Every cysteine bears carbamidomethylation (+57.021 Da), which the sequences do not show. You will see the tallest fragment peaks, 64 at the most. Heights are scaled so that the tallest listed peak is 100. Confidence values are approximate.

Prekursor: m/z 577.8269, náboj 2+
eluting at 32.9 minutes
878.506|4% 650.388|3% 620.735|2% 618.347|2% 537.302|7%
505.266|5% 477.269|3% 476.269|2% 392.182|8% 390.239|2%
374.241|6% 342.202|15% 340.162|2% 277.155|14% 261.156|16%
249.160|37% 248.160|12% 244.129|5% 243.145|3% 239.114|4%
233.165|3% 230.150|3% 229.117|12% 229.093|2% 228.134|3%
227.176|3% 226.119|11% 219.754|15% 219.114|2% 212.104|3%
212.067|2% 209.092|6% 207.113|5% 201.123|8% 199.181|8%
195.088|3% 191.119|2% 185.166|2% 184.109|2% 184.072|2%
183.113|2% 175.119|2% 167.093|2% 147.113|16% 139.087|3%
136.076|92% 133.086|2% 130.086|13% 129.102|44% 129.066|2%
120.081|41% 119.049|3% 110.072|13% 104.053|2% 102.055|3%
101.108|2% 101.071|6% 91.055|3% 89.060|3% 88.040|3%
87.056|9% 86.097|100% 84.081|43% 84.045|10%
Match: YLDIIYLNK
Estimated probability: 99%
PTMs: none; Formula: C56H87N11O15; Error: +0.8 ppm; Intensity explained: 73%; Bond coverage: 7 of 8; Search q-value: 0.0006; Protein match: Exosome complex exonuclease RRP44 (PF3D7_1359300, Q8IDB6); Species: Plasmodium falciparum; Observed mass: 1153.639 Da
Assignments: 84.081 is imm. K-17; 86.097 is imm. L/I; 87.056 is imm. N; 88.040 is imm. D; 101.108 is imm. K; 129.102 is y1-18; 130.086 is y1-17; 136.076 is imm. Y; 147.113 is y1; 199.181 is II-28 internal; 201.123 is LD-28 internal; 227.176 is II internal; 228.134 is LN internal; 229.117 is LD internal; 243.145 is y2-18; 244.129 is y2-17; 249.160 is a2; 261.156 is y2; 277.155 is b2; 342.202 is LDI internal; 374.241 is y3; 390.239 is IIY internal; 392.182 is b3; 477.269 is a4; 505.266 is b4; 537.302 is y4; 618.347 is b5; 650.388 is y5; 878.506 is y7

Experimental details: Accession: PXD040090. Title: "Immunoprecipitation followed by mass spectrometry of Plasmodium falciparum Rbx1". The sample was taken from Plasmodium falciparum 3D7. Interaction partners of the Plasmodium falciparum RING-box protein Rbx1 were identified by Myc-Trap immunoprecipitation from parasites episomally expressing myc-tagged PfRbx1. Wild type D10 parasites processed the same way served as the control, with three experiments each. Experimental condition: genotype: episomal PfRbx1-myc expression; treatment: Myc-Trap immunoprecipitation; extract: anti-Myc immunoprecipitate eluate. Protein cleavage by trypsin. Instrument and fragmentation method: Q Exactive HF, HCD.